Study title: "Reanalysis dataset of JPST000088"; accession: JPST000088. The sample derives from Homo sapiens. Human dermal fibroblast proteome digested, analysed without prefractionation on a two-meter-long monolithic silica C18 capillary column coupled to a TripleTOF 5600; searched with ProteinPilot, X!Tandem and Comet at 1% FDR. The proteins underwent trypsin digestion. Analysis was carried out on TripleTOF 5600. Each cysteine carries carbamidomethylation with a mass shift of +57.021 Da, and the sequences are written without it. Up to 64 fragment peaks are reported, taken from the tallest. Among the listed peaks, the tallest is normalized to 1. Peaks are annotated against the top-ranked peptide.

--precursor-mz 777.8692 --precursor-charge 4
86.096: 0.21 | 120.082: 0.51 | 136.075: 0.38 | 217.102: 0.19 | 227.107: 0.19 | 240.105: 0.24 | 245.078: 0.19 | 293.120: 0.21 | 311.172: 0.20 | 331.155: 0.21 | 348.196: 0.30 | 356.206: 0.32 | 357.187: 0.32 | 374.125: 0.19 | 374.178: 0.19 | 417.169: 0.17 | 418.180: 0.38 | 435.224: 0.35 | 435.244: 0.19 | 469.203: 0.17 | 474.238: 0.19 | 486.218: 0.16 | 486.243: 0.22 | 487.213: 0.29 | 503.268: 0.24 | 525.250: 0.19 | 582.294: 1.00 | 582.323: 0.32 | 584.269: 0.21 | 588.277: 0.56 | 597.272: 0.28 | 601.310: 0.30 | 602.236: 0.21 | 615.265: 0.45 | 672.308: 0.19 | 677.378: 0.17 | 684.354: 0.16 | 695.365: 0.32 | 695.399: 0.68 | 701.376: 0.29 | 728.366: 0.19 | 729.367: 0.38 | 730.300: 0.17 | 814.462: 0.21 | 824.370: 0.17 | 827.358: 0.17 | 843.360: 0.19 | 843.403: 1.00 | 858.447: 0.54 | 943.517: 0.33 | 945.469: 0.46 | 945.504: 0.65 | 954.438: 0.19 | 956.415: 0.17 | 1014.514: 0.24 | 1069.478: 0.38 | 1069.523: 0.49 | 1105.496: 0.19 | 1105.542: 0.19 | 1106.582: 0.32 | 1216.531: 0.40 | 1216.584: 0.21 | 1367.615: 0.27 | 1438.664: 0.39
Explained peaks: y5 (582.294), y7 (858.447), Imm-F (120.082), y8 (945.469), b5 (615.265), b10 (1216.531), y12 (1438.664), Imm-Y (136.075), b9 (1069.478), y4 (435.224), y6 (695.365), y6^2+ (348.196), y11 (1367.615), y3-17 (331.155), Imm-L/I (86.096), y9 (1105.496), b7 (843.360), y6-18 (677.378), y14-18^2+ (824.370), b4-17 (469.203), b4 (486.218)
Proposed sequence: LQDEELDPEFVQQVADFCSYIFSNSK
Confidence in the match: strong, 90%
PTMs: only the fixed ones
Theoretical neutral mass: 3107.4070 Da
Error: +13.1 ppm
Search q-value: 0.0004